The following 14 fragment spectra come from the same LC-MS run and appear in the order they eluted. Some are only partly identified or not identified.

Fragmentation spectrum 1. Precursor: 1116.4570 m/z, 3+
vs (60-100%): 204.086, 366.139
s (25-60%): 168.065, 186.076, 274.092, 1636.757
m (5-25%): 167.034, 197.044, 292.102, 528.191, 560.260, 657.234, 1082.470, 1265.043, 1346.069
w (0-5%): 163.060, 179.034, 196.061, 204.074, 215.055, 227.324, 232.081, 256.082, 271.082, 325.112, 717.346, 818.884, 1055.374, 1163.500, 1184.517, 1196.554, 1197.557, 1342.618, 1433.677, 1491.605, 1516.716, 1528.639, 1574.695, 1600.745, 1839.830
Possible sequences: unidentified

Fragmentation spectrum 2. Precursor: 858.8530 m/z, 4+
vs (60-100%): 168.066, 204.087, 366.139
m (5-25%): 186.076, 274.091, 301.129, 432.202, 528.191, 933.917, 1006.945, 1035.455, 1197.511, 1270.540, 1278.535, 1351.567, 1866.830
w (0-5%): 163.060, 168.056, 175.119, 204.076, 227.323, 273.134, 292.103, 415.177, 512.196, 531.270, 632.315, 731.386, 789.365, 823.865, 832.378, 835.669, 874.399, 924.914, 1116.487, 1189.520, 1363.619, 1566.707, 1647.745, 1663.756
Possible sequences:
1. HYTNSSQDVTVPC[+57.0215]R carrying about 1769 Da of N-glycan of unsettled composition - highly likely
Fragment matches: 168.066 ox HexNAc-2H2O, 175.119 y1, 186.076 ox HexNAc-H2O, 204.087 ox HexNAc, 273.134 a2, 301.129 b2, 366.139 ox HexHexNAc, 415.177 y3-17, 432.202 y3, 512.196 ox HexHexNAcFuc, 528.191 ox Hex2HexNAc, 531.270 y4, 632.315 y5, 731.386 y6, 832.378 Y0^2+, 933.917 Y1^2+, 1006.945 Y1+Fuc^2+, 1035.455 Y2^2+, 1116.487 Y3^2+, 1197.511 Y4^2+, 1278.535 Y5^2+, 1363.619 y12, 1663.756 Y0, 1866.830 Y1

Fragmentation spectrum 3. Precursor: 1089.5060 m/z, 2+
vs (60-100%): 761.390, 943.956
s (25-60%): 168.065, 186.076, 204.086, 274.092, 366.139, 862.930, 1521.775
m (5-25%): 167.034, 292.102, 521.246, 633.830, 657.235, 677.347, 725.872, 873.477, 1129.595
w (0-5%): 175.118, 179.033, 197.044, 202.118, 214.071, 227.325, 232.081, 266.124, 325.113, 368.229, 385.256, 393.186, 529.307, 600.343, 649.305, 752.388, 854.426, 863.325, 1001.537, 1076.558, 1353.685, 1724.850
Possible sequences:
1. APSHQQATTAGSPLR with O-linked sugar of composition HexNAc1Hex1NeuAc1 (+656.228 Da) (unlocalised) - highly likely
Fragment matches: 168.065 ox HexNAc-2H2O, 175.118 y1, 186.076 ox HexNAc-H2O, 204.086 ox HexNAc, 266.124 int. HQ, 274.092 ox NeuAc-H2O, 292.102 ox NeuAc, 366.139 ox HexHexNAc, 368.229 y3-17, 385.256 y3, 393.186 b4, 521.246 b5, 529.307 y5, 600.343 y6, 633.830 y12^2+, 649.305 b6, 657.235 ox HexHexNAcNeuAc, 677.347 y13^2+, 725.872 y14^2+, 761.390 Y0^2+, 862.930 Y1^2+, 873.477 y9, 1001.537 y10, 1129.595 y11, 1353.685 y13, 1521.775 Y0, 1724.850 Y1

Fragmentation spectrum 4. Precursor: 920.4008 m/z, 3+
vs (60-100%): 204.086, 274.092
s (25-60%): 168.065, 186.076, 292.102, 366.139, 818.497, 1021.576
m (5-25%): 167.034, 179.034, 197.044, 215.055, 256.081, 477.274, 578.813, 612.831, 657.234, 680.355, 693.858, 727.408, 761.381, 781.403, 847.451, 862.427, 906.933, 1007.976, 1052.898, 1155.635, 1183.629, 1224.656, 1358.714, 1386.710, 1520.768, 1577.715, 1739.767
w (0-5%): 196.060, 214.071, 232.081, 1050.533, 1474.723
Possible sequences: not identified

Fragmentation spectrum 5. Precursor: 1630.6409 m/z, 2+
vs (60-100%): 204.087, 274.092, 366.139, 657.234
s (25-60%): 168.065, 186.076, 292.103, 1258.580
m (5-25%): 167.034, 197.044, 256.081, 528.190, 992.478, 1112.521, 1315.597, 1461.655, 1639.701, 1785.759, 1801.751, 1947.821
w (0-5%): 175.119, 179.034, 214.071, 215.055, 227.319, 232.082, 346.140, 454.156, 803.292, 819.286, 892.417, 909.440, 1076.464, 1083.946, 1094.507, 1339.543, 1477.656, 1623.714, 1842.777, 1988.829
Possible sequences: none found

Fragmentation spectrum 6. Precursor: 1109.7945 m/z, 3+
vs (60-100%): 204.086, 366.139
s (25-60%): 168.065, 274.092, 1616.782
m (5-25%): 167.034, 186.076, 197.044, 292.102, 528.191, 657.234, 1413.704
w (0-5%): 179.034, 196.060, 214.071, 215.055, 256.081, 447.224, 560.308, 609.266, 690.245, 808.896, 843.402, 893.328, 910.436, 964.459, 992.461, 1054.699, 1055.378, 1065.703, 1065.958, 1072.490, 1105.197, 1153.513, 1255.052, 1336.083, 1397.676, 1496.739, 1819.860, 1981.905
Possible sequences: none found

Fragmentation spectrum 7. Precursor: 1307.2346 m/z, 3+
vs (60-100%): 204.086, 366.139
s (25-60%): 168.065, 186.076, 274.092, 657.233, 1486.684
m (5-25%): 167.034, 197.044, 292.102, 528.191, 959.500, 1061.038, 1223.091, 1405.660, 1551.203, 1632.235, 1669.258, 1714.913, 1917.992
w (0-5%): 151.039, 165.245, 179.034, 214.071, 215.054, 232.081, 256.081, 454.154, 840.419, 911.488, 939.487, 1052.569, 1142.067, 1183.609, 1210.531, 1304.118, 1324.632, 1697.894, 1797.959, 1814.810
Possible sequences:
1. LGTSLSSGHVLMN[+2204.7724]GTLK - highly likely
Precursor error: +0.3 ppm
Fragment matches: 168.065 ox HexNAc-2H2O, 186.076 ox HexNAc-H2O, 204.086 ox HexNAc, 274.092 ox NeuAc-H2O, 292.102 ox NeuAc, 366.139 ox HexHexNAc, 528.191 ox Hex2HexNAc, 657.233 ox HexHexNAcNeuAc, 840.419 b9, 939.487 b10, 959.500 Y1^2+, 1052.569 b11, 1061.038 Y2^2+, 1142.067 Y3^2+, 1183.609 b12, 1223.091 Y4^2+, 1304.118 Y5^2+, 1714.913 Y0, 1917.992 Y1

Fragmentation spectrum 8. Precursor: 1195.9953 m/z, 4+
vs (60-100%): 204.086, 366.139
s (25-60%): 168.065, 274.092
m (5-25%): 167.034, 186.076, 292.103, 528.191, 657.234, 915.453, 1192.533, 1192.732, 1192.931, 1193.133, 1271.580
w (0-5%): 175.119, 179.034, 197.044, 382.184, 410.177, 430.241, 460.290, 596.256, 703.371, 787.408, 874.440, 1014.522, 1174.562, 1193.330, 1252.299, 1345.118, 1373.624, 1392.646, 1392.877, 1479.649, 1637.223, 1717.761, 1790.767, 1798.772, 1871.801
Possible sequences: none found

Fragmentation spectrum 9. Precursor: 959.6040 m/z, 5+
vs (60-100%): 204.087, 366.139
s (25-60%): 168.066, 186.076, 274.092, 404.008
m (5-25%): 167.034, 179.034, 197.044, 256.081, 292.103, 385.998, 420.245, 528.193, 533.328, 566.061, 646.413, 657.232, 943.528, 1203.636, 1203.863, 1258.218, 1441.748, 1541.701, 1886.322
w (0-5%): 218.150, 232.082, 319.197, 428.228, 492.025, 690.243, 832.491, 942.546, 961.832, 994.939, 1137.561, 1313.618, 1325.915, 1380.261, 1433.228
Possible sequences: not identified

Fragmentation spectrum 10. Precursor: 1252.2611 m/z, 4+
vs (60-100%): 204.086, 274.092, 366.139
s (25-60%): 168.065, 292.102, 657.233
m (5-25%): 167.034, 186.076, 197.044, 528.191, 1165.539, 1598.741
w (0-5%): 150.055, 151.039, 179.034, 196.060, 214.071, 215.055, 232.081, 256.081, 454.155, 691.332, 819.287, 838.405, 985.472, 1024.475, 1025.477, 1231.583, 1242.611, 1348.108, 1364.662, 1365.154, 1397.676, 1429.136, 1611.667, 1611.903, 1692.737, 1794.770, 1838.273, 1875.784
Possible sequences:
1. ENLTAPGSDSAVFFEQGTTR plus an N-glycan near 2879 Da; its composition is open - highly likely
Fragment matches: 168.065 ox HexNAc-2H2O, 186.076 ox HexNAc-H2O, 204.086 ox HexNAc, 274.092 ox NeuAc-H2O, 292.102 ox NeuAc, 366.139 ox HexHexNAc, 528.191 ox Hex2HexNAc, 657.233 ox HexHexNAcNeuAc, 691.332 y6, 838.405 y7, 985.472 y8, 1165.539 Y1^2+, 1242.611 y11, 1348.108 Y3^2+, 1429.136 Y4^2+, 1598.741 y15

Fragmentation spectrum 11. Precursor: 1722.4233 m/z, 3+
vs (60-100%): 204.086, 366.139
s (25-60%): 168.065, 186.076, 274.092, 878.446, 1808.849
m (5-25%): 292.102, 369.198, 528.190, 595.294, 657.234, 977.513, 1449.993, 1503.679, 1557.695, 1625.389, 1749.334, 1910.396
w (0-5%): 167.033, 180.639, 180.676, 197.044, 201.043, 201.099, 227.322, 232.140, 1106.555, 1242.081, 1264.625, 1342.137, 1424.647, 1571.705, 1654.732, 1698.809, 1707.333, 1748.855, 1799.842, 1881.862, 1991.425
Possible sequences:
1. SLGNVNFTVSAEALESQELC[+57.0215]GTEVPSVPEHGR with an N-glycan of about 1752 Da, composition not settled - highly likely
Fragment matches: 168.065 ox HexNAc-2H2O, 186.076 ox HexNAc-H2O, 204.086 ox HexNAc, 232.140 y2, 274.092 ox NeuAc-H2O, 292.102 ox NeuAc, 366.139 ox HexHexNAc, 369.198 y3, 528.190 ox Hex2HexNAc, 595.294 y5, 657.234 ox HexHexNAcNeuAc, 878.446 y8, 977.513 y9, 1106.555 y10, 1264.625 y12, 1424.647 y13, 1808.849 Y1^2+, 1881.862 y17, 1910.396 Y2^2+, 1991.425 Y3^2+

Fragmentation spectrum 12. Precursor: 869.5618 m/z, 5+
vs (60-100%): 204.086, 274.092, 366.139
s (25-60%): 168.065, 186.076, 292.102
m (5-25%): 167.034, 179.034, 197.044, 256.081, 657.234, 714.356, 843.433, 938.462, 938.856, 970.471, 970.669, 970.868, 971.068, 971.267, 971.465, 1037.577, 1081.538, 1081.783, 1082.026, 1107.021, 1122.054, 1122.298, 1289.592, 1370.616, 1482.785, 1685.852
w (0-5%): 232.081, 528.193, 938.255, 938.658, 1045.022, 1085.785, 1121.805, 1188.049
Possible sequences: no confident match

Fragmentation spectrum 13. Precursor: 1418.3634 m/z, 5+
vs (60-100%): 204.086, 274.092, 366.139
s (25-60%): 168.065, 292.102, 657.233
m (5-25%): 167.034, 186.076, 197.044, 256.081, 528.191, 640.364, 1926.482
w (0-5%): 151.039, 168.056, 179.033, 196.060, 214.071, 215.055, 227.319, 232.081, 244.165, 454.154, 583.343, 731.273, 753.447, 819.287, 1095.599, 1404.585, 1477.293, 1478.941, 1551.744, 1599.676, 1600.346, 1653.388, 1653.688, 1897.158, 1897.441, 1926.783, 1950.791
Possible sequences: unknown

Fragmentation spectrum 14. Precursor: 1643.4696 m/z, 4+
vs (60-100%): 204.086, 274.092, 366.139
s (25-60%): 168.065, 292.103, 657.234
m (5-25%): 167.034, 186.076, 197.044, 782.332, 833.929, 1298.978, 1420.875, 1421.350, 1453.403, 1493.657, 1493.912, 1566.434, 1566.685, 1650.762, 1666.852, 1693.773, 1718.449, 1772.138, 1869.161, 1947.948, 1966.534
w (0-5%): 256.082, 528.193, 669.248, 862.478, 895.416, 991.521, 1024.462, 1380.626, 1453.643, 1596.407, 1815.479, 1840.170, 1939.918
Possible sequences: unknown

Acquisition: Conditions of this sample: material: plasma. The peptides result from digestion with trypsin. MS2 fragmentation method: HCD.